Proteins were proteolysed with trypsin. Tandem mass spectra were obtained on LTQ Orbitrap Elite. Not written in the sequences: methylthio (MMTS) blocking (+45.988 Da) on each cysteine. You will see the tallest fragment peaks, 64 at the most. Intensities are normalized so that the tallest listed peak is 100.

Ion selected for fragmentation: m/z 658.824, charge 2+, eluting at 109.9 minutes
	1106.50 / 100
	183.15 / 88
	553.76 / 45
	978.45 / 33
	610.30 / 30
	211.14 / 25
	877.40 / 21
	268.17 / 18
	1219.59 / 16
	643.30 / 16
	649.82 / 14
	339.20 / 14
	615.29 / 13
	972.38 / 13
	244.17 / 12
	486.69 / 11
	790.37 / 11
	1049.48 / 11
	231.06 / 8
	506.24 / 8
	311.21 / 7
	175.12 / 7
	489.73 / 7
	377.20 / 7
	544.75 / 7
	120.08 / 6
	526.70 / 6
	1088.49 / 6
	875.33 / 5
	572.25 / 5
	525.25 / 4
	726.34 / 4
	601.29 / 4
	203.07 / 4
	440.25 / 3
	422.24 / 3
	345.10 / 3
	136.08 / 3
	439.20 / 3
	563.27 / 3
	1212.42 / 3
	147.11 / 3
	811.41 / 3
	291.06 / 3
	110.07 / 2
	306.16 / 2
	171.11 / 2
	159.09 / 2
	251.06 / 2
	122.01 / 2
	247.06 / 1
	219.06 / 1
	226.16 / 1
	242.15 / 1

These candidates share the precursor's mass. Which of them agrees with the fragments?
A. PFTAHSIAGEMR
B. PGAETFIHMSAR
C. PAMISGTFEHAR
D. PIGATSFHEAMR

D, sequence PIGATSFHEAMR. Per candidate, the matched b and y ions number 6 for A, 4 for B, 3 for C and 21 for D.

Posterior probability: 99%
Peak assignments:
175.12	y1+
306.16	y2+
377.20	y3+
506.24	y4+
643.30	y5+
790.37	y6+
877.40	y7+
439.20	y7++
978.45	y8+
489.73	y8++
1049.48	y9+
525.25	y9++
1106.50	y10+
553.76	y10++
1219.59	y11+
610.30	y11++
211.14	b2+
268.17	b3+
339.20	b4+
440.25	b5+
811.41	b8+
1088.49	y10-H2O+
544.75	y10-H2O++
601.29	y11-H2O++
422.24	b5-H2O+
183.15	a2+
311.21	a4+
649.82	prec-H2O++
171.11	int IG
242.15	int IGA
110.07	Imm-H
120.08	Imm-F